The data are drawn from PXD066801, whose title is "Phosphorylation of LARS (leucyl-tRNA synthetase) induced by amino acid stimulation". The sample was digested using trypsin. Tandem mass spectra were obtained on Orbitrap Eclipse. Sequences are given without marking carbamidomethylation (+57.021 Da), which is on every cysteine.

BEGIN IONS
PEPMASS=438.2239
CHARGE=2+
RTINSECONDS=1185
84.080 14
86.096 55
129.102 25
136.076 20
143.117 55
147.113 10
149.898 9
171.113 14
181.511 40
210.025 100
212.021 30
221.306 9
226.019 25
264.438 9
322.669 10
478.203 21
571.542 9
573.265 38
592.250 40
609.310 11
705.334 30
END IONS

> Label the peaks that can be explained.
[(84.080, "imm K-NH3"), (86.096, "imm L/I"), (129.102, "y1-H2O"), (143.117, "a2"), (147.113, "y1"), (171.113, "b2"), (478.203, "y4"), (592.250, "y5"), (705.334, "y6")]

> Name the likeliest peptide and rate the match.
GLINCGNK (prob. 99%)